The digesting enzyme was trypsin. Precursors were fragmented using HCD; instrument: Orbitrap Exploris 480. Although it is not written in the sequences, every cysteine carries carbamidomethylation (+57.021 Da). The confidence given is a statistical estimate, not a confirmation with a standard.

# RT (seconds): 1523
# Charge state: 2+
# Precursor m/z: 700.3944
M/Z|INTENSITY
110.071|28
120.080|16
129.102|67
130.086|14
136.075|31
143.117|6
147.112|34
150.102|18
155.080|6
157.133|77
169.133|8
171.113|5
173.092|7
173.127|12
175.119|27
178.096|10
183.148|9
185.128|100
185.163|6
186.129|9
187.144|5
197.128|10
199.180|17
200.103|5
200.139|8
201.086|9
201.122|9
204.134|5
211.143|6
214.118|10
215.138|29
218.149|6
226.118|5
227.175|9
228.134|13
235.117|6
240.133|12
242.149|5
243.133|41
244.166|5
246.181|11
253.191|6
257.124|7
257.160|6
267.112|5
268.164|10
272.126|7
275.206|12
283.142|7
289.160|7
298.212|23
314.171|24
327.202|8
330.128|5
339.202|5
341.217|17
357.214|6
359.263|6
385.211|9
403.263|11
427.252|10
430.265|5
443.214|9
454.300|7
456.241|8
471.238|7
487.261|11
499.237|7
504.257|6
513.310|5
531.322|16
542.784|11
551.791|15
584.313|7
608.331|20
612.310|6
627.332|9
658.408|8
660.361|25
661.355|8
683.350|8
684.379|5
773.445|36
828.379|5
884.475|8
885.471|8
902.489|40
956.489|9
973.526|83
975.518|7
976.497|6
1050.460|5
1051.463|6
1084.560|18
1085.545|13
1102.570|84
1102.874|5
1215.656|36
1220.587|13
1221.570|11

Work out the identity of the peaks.
y1 (147.112), y2 (275.206), y3 (403.263), y4 (531.322), y5 (660.361), y6 (773.445), y7 (902.489), y8 (973.526), y8++ (487.261), y9 (1102.570), y9++ (551.791), y10 (1215.656), y10++ (608.331), b2 (185.128), b3 (298.212), b4 (427.252), b6 (627.332), y1-H2O (129.102), y1-NH3 (130.086), y4-H2O (513.310), y7-H2O (884.475), y7-NH3 (885.471), y8-NH3 (956.489), y9-H2O (1084.560), y9-NH3 (1085.545), y9-H2O++ (542.784), a2 (157.133), int EA-CO (173.092), int LI-CO (199.180), int EA (201.086), int IE-CO (215.138), int LI (227.175), int IE (243.133), int QQ (257.124), int QK (257.160), int IEA (314.171), int EAE (330.128), int IEAE (443.214), b2 isotope (186.129)

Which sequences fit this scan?
#1 ALIEAELEQQKK - very strong

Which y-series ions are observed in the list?
y1, y2, y3, y4, y5, y6, y7, y8, y9 and y10.

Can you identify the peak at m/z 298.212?
The ion b3 gives the peak at m/z 298.212; it corresponds to the first 3 residues (ALI), charge 1+.

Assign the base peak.
The ion b2 accounts for m/z 185.128: the first 2 residues (AL), charge 1+.

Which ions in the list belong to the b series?
b2, b3, b4 and b6.